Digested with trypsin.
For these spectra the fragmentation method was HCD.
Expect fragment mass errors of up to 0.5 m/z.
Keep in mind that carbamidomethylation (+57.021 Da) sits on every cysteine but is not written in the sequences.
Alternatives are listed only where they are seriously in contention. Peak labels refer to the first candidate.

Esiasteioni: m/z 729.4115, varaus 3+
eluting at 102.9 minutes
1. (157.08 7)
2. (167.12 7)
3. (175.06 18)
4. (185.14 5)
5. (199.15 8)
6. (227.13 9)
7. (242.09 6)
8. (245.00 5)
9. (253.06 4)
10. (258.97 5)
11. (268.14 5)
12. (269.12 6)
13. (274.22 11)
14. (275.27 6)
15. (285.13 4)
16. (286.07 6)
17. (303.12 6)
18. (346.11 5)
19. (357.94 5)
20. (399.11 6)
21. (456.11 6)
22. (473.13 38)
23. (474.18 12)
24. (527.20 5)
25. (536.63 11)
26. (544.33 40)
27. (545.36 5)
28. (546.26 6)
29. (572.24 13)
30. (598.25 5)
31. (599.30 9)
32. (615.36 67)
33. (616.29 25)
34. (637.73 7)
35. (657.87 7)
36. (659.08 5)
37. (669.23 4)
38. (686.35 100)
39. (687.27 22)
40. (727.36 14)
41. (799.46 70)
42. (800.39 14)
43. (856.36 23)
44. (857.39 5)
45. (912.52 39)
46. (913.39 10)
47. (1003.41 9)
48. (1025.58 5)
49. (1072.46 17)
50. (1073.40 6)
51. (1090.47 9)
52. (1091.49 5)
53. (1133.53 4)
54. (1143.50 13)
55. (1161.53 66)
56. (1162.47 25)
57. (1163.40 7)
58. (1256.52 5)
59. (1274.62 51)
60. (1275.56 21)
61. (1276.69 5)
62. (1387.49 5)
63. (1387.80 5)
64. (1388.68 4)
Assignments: 175.06 (y1 +R); 303.12 (y2 +Q); 473.13 (y4 +GL); 544.33 (y5 +A); 615.36 (y6 +A); 686.35 (y7 +A); 799.46 (y8 +L); 912.52 (y9 +I); 1025.58 (y10 +I); 242.09 (b2 +KL); 599.30 (b5 +DEL); 727.36 (b6 +Q); 856.36 (b7 +E); 1003.41 (b8 +F); 1090.47 (b9 +S); 1161.53 (b10 +A); 1274.62 (b11 +I); 637.73 (b11++); 1387.80 (b12 +I); 157.08 (y1-H2O); 285.13 (y2-H2O); 286.07 (y2-NH3); 399.11 (y3-NH3); 527.20 (y5-NH3); 598.25 (y6-NH3); 669.23 (y7-NH3); 1072.46 (b9-H2O); 1143.50 (b10-H2O); 572.24 (b10-H2O++); 1256.52 (b11-H2O); 474.18 (y4 M+1); 545.36 (y5 M+1); 616.29 (y6 M+1); 687.27 (y7 M+1); 800.39 (y8 M+1); 913.39 (y9 M+1); 1091.49 (b9 M+1); 1162.47 (b10 M+1); 1275.56 (b11 M+1); 1388.68 (b12 M+1)
Candidates, best first:
- KLDELQEFSAIILAAAGLQR - confident, 99%
Chemical formula: C98H164N26O30
Mass error: +0.9 ppm
Measured neutral mass: 2185.213 Da
Residues whose order the peaks leave open: K1-L2, D3-L5, G17-L18